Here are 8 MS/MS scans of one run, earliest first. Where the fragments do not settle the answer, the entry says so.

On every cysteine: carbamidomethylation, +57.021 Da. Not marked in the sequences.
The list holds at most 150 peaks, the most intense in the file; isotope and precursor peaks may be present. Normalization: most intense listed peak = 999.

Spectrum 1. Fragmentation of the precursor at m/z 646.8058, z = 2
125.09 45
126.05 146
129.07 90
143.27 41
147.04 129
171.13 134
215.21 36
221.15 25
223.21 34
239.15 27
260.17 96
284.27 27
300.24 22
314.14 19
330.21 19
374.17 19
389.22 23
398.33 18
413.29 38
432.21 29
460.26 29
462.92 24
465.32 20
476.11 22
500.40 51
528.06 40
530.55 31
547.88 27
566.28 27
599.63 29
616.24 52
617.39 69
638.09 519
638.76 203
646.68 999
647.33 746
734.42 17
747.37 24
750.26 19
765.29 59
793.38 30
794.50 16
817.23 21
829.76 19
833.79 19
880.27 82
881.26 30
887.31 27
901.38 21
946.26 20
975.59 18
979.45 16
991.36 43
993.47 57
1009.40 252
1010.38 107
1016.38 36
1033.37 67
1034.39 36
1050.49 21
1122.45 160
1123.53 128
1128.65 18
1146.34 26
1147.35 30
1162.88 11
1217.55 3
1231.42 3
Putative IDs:
- (ac)-KLEDECSELK (good, 85%)
Ion assignments: 129.07 = y1-H2O; 147.04 = y1; 171.13 = b1; 260.17 = y2; 284.27 = b2; 389.22 = y3; 413.29 = b3; 476.11 = y4; 638.09 = parent-H2O++; 638.76 = parent-NH3++; 747.37 = y6-H2O; 765.29 = y6; 817.23 = b6; 880.27 = y7; 881.26 = y7 isotope; 887.31 = b7-NH3; 991.36 = y8-H2O; 1009.40 = y8; 1010.38 = y8 isotope; 1016.38 = b8-NH3; 1033.37 = b8; 1034.39 = b8 isotope; 1122.45 = y9; 1123.53 = y9 isotope; 1146.34 = b9

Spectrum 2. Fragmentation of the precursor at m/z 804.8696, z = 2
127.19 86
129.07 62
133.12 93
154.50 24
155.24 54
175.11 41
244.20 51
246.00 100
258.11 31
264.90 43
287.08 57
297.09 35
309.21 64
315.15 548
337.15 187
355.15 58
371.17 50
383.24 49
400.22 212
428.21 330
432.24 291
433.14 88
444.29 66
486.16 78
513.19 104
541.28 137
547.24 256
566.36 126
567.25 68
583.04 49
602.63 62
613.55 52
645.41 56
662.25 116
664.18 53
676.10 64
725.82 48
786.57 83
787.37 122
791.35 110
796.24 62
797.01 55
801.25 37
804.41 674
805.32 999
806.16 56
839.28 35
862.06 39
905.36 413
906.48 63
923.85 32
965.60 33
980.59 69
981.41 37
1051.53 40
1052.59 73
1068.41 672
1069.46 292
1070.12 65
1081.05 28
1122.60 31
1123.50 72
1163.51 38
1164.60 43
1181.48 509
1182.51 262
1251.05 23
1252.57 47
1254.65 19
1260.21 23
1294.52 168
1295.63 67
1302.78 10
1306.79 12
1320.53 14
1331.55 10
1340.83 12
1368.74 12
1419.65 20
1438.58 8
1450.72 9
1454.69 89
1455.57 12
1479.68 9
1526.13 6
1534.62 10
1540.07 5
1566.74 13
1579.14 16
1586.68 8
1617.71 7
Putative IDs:
- GPCIIYNEDN(deam)GVTR (good, 95%)
Ion assignments: 127.19 = a2; 155.24 = b2; 175.11 = y1; 258.11 = y2-H2O; 287.08 = a3; 297.09 = b3-H2O; 315.15 = b3; 400.22 = a4; 428.21 = b4; 432.24 = y4; 433.14 = y4 isotope; 444.29 = y8-H2O++; 513.19 = a5; 541.28 = b5; 547.24 = y5; 662.25 = y6; 791.35 = y7; 801.25 = b7-NH3; 905.36 = y8; 906.48 = y8 isotope; 1051.53 = y9-NH3; 1068.41 = y9; 1069.46 = y9 isotope; 1163.51 = y10-H2O; 1164.60 = y10-NH3; 1181.48 = y10; 1182.51 = y10 isotope; 1294.52 = y11; 1295.63 = y11 isotope; 1454.69 = y12; 1455.57 = y12 isotope; 1534.62 = y13-NH3

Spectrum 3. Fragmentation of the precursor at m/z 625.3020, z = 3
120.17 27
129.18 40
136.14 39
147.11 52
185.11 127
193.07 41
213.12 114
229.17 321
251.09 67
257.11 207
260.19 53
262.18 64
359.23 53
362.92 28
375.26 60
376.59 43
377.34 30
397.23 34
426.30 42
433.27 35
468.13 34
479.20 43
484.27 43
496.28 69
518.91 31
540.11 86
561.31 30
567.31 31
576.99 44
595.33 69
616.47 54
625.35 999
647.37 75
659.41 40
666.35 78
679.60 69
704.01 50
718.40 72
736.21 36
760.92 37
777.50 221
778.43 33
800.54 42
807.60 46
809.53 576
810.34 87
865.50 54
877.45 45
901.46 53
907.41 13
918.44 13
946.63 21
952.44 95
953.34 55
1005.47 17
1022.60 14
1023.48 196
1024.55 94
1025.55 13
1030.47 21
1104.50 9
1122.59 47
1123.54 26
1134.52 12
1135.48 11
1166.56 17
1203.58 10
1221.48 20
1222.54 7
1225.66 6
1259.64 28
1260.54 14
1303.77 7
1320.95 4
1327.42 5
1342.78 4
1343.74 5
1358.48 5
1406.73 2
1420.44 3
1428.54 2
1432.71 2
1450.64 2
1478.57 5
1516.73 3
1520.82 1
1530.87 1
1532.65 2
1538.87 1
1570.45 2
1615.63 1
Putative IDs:
- (+26)-TEPNM(ox)HVASFAYSHIK (good, 85%)
Ion assignments: 120.17 = imm(F); 136.14 = imm(Y); 147.11 = y1; 229.17 = a2; 257.11 = b2; 260.19 = y2; 375.26 = y10+++; 376.59 = b6++; 397.23 = y3; 426.30 = b7++; 433.27 = y7++; 468.13 = b4; 484.27 = y4; 496.28 = b9-H2O++; 540.11 = y14+++; 647.37 = y5; 704.01 = y12++; 718.40 = y6; 760.92 = y13++; 800.54 = y14-H2O++; 809.53 = y14++; 865.50 = y7; 952.44 = y8; 953.34 = y8 isotope; 1005.47 = y9-H2O; 1023.48 = y9; 1024.55 = y9 isotope; 1122.59 = y10; 1123.54 = y10 isotope; 1259.64 = y11; 1260.54 = y11 isotope; 1406.73 = y12; 1520.82 = y13

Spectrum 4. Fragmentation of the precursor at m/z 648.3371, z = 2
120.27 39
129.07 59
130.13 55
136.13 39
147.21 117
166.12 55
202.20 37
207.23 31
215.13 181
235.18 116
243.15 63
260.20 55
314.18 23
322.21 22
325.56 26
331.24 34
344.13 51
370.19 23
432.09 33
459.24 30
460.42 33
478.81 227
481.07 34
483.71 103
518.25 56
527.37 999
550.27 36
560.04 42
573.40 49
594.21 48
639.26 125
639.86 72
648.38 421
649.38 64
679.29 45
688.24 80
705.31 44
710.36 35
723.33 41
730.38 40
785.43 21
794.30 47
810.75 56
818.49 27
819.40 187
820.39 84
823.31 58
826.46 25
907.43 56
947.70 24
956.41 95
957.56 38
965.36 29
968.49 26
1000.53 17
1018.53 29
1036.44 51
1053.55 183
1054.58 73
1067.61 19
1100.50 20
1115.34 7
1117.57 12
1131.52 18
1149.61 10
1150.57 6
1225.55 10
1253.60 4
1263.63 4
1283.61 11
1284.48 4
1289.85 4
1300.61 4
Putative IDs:
- ELPHMDIEALK (firm, 99%)
Ion assignments: 129.07 = y1-H2O; 147.21 = y1; 215.13 = a2; 260.20 = y2; 314.18 = y3-NH3; 322.21 = b3-H2O; 331.24 = y3; 459.24 = b4-H2O; 460.42 = y4; 478.81 = y8++; 483.71 = b8++; 527.37 = y9++; 573.40 = y5; 639.26 = parent-H2O++; 688.24 = y6; 705.31 = b6-H2O; 723.33 = b6; 818.49 = b7-H2O; 819.40 = y7; 820.39 = y7 isotope; 956.41 = y8; 957.56 = y8 isotope; 965.36 = b8; 1018.53 = b9-H2O; 1036.44 = b9; 1053.55 = y9; 1054.58 = y9 isotope; 1131.52 = b10-H2O

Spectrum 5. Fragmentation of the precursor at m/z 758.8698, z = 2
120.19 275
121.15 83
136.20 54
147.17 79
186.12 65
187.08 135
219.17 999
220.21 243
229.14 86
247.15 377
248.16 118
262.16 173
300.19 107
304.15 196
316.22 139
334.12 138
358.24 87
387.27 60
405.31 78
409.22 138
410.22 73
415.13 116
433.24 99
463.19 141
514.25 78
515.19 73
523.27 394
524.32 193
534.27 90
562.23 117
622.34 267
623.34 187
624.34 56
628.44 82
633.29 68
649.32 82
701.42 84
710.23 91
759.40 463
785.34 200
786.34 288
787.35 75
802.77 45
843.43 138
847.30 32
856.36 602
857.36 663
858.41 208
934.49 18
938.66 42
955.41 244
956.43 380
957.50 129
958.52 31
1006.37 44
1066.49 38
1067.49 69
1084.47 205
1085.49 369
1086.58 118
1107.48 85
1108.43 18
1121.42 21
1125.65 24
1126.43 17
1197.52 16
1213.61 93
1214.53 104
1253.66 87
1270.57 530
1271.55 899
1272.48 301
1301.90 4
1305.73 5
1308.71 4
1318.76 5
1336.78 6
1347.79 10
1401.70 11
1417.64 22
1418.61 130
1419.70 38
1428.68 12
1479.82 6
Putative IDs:
- VFGQ(deam)EVAYVNFDK (firm, 98%)
Ion assignments: 120.19 = imm(F); 136.20 = imm(Y); 147.17 = y1; 219.17 = a2; 229.14 = b2-H2O; 247.15 = b2; 262.16 = y2; 304.15 = b3; 405.31 = a4; 409.22 = y3; 415.13 = b4-H2O; 433.24 = b4; 523.27 = y4; 534.27 = a5; 562.23 = b5; 622.34 = y5; 633.29 = a6; 785.34 = y6; 856.36 = y7; 955.41 = y8; 1066.49 = y9-H2O; 1067.49 = y9-NH3; 1084.47 = y9; 1213.61 = y10; 1270.57 = y11; 1417.64 = y12

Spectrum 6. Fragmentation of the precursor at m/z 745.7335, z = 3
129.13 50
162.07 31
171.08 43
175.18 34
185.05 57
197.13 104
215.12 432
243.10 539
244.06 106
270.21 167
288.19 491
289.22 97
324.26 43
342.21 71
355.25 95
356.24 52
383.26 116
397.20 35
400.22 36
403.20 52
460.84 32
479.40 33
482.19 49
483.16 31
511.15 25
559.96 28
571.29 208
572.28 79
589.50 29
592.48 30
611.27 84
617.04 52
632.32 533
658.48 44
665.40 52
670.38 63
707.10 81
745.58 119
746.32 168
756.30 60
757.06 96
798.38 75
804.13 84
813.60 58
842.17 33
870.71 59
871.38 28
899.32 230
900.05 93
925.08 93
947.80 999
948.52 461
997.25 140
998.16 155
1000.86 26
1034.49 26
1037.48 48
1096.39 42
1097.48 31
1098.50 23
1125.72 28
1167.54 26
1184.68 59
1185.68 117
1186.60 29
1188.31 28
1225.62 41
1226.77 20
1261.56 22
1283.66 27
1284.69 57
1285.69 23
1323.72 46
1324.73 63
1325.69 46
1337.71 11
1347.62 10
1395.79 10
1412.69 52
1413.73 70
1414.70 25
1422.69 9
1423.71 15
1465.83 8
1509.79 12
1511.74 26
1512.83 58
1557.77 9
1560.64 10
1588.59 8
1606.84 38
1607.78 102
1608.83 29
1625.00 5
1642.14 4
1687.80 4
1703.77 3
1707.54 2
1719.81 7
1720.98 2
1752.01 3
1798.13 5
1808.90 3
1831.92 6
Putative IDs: not identified

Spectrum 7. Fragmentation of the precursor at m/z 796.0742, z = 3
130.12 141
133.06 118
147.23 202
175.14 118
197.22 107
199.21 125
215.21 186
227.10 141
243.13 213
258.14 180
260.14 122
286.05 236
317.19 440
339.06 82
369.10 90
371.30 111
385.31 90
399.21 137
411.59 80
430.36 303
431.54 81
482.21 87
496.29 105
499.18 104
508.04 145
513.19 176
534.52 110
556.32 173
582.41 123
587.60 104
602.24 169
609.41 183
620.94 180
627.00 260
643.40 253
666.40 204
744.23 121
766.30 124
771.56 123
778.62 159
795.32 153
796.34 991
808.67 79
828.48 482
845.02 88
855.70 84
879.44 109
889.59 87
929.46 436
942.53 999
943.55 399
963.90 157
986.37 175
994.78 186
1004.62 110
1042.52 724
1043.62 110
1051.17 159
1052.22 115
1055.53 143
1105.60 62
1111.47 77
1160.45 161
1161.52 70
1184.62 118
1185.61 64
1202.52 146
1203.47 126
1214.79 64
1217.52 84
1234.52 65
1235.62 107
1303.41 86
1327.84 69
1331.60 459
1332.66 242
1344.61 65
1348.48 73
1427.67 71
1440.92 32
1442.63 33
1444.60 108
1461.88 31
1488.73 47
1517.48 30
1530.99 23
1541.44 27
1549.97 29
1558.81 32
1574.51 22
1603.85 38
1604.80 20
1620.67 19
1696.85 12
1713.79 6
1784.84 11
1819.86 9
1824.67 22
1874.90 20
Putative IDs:
- N(deam)GLLTEHYICEINGQNVIGLK (good, 95%)
Ion assignments: 130.12 = y1-NH3; 147.23 = y1; 243.13 = y2-NH3; 258.14 = a3; 260.14 = y2; 286.05 = b3; 317.19 = y3; 399.21 = b4; 430.36 = y4; 431.54 = y4 isotope; 482.21 = b5-H2O; 602.24 = b10++; 643.40 = y6; 666.40 = b11++; 766.30 = b7; 771.56 = y7; 808.67 = b14++; 828.48 = y8; 879.44 = y15++; 929.46 = b8 or b16++; 942.53 = y9; 943.55 = y9 isotope; 994.78 = y17++; 1042.52 = b9; 1043.62 = b9 isotope; 1051.17 = y18++; 1111.47 = b20-H2O++; 1184.62 = y11; 1185.61 = y11 isotope; 1202.52 = b10; 1203.47 = b10 isotope; 1331.60 = b11; 1332.66 = b11 isotope; 1344.61 = y12; 1427.67 = b12-NH3; 1444.60 = b12; 1558.81 = b13; 1603.85 = y14-NH3; 1604.80 = y14-NH3 isotope

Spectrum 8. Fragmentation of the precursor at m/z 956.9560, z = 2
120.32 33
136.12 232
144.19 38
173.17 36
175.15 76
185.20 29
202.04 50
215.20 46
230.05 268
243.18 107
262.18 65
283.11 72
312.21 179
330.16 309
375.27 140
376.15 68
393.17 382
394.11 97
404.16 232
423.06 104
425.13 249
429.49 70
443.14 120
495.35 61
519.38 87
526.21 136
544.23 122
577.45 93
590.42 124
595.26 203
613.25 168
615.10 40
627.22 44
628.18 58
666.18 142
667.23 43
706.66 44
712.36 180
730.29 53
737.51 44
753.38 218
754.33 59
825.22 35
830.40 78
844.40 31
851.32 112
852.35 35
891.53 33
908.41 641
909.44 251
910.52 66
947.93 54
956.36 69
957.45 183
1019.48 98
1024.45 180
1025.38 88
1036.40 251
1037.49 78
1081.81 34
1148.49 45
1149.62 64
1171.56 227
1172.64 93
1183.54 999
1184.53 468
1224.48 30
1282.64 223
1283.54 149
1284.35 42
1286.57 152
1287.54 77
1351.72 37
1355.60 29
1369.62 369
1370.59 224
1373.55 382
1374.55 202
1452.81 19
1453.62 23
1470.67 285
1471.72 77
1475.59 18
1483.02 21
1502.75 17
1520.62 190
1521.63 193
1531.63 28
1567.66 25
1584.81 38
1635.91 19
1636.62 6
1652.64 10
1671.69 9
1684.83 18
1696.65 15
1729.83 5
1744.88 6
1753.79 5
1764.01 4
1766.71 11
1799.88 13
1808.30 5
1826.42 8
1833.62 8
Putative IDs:
- (ac)-EASLTSVFQGNAFDGTAR (good, 85%)
Ion assignments: 144.19 = a1; 175.15 = y1; 215.20 = a2; 243.18 = b2; 312.21 = b3-H2O; 330.16 = b3; 404.16 = y4; 425.13 = b4-H2O; 443.14 = b4; 526.21 = b5-H2O; 544.23 = b5; 613.25 = b6-H2O; 666.18 = y6; 667.23 = y6 isotope; 712.36 = b7-H2O; 730.29 = b7; 737.51 = y7; 851.32 = y8; 852.35 = y8 isotope; 908.41 = y9; 909.44 = y9 isotope; 947.93 = parent-H2O++; 1019.48 = y10-NH3; 1036.40 = y10; 1037.49 = y10 isotope; 1148.49 = a11; 1183.54 = y11; 1184.53 = y11 isotope; 1282.64 = y12; 1283.54 = y12 isotope; 1351.72 = y13-H2O; 1369.62 = y13; 1370.59 = y13 isotope; 1453.62 = y14-NH3; 1470.67 = y14; 1471.72 = y14 isotope

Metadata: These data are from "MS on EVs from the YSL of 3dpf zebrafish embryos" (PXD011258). Source species: Danio rerio. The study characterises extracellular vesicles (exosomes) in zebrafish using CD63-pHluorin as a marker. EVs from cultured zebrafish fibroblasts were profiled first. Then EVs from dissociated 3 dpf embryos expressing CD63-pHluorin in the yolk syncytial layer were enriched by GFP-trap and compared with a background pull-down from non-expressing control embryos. Embryos dissociated with collagenase I; exosomes isolated from supernatant by ultracentrifugation; GFP-trap enrichment; nanoLC C18 100 min gradient on Orbitrap Fusion, HCD with ion trap MS2. Conditions of this sample: material: extracellular vesicles. The digest was prepared with trypsin. For these measurements the instrument was LTQ Orbitrap and fragmentation was done by HCD. Expect fragment mass errors of up to 0.5 m/z.